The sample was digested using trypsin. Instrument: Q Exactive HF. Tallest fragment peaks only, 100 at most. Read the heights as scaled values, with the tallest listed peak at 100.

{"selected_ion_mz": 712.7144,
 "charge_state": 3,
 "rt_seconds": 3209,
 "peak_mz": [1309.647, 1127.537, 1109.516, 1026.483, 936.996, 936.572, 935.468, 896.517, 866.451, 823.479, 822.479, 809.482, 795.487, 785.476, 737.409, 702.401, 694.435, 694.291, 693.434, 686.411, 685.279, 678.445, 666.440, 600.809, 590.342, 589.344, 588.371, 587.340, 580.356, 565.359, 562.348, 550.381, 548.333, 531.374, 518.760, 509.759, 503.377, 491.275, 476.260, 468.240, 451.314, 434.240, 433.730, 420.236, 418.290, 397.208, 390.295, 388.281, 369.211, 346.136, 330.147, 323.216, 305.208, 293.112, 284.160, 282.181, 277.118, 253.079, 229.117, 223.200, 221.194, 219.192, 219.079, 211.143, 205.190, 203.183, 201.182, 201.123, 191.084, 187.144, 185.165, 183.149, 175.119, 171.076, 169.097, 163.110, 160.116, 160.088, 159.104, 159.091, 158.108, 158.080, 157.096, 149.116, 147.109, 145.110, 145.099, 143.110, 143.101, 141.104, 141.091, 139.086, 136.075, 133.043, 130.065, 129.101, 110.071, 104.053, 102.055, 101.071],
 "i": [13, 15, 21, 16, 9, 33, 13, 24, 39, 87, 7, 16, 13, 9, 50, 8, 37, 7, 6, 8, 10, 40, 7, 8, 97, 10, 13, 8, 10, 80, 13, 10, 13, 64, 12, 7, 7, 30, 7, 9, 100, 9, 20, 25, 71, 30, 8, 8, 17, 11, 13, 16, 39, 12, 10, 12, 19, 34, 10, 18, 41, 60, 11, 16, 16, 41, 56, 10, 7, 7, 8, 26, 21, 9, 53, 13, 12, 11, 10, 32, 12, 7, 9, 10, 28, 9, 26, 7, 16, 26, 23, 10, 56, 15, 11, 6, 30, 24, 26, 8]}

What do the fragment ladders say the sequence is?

Precursor record: m/z 712.7144 | charge 3+ | neutral mass 2135.121 Da.

The y series is read from the C-terminus and starts from water plus a proton (19.018):
y1 451.314: +432.296 = K(+304.21)
y2 565.359: +114.045 = N
y3 678.445: +113.086 = L/I
y4 809.482: +131.037 = M
y5 896.517: +87.035 = S
Gap from the last y ion to MH+: 1239.61 = a gap, not read here

b series, N-terminal residue first, counted from a proton (1.007):
b1 420.236: +419.229 = D with the terminal +304.21
b2 491.275: +71.039 = A
b3 590.342: +99.067 = V
b4 737.409: +147.067 = F
b5 866.451: +129.042 = E
b6 1026.483: +160.032 = C(+57.02)
b7 1127.537: +101.054 = T

The complement of y 896.517 lies 113.08 from b 1127.537: L/I

The match is the peptide (itraq8)-DAVFEC(cam)TLSMINK(itraq8). Its calculated mass is 2135.122 Da. The mass differences alone cannot distinguish L from I.

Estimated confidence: 99%
Fragment annotation: 102.055: immonium E, 104.053: immonium M, 133.043: immonium C(cam), 420.236: b1, 451.314: y1, 491.275: b2, 548.333: y2-NH3, 562.348: a3, 565.359: y2, 590.342: b3, 678.445: y3, 737.409: b4, 809.482: y4, 866.451: b5, 896.517: y5, 1026.483: b6, 1109.516: b7-H2O, 1127.537: b7